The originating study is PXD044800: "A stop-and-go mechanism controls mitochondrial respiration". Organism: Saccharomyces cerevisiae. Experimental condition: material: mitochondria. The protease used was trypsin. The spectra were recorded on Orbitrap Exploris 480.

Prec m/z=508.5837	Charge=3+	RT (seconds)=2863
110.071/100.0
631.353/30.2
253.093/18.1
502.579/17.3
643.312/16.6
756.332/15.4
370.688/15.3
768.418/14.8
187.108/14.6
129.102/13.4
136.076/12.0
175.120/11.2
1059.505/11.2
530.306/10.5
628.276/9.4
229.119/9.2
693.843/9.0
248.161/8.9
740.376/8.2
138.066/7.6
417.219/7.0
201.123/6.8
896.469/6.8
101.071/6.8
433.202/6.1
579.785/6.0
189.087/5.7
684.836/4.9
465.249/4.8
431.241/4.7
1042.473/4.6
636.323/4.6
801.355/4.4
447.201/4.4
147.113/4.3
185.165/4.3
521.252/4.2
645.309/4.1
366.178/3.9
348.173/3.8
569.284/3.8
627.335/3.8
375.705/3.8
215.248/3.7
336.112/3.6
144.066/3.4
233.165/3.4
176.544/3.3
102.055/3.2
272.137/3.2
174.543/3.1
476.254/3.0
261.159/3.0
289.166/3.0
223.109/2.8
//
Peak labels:
175.120,y1 +R
289.166,y2 +N
417.219,y3 +Q
530.306,y4 +L
631.353,y5 +T
768.418,y6 +H
896.469,y7 +Q
1059.505,y8 +M[+31.9898]
579.785,y9^2+ +V
636.323,y10^2+ +L
693.843,y11^2+ +D
253.093,b2 +HD
366.178,b3 +L
465.249,b4 +V
628.276,b5 +M[+31.9898]
756.332,b6 +Q
447.201,b7^2+ +H
272.137,y2-17
375.705,y6-18^2+
1042.473,y8-17
521.252,y8-18^2+
627.335,y10-18^2+
684.836,y11-18^2+
348.173,b3-18
502.579,precursor-18^3+
201.123,internal DL-28
229.119,internal DL
101.071,immonium Q
110.071,immonium H
Interpretation: HDLVM[+31.9898]QHTLQNR 90%
Molecular formula: C62H102N22O21S
Calculated monoisotopic mass: 1522.7311 Da
Mass error: -1.2 ppm
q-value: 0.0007
Species: Saccharomyces cerevisiae
Observed mass: 1522.729 Da
Order not fixed by the main ion series: none